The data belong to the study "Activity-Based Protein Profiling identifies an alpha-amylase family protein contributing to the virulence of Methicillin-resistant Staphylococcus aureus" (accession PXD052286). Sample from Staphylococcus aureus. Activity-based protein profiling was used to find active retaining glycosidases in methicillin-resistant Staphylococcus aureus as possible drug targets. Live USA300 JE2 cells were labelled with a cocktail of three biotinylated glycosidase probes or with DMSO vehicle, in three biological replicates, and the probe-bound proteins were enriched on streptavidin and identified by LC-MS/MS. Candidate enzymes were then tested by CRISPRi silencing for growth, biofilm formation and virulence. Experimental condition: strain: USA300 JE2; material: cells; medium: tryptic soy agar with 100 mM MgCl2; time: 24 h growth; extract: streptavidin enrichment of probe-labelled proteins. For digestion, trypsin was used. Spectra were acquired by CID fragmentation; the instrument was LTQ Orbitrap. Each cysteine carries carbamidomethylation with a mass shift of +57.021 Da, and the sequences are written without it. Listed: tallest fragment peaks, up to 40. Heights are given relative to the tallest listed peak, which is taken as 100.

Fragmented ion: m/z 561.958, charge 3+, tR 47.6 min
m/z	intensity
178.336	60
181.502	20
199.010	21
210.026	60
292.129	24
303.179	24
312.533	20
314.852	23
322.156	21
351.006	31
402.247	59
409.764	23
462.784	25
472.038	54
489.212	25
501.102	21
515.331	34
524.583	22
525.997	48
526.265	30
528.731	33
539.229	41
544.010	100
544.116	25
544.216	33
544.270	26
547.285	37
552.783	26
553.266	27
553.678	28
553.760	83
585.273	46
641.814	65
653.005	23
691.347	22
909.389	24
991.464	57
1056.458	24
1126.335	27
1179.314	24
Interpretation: VETDTDTFFLLVQR - strong, 90%
PTMs: none | Elemental formula: C76H118N18O25 | Calculated mass: 1682.8516 Da | Intensity explained: 12% | Bond coverage: 5 of 13 | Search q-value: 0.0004
Annotation: 402.247 (y3) | 515.331 (y4) | 1056.458 (b9) | 909.389 (b8) | 303.179 (y2)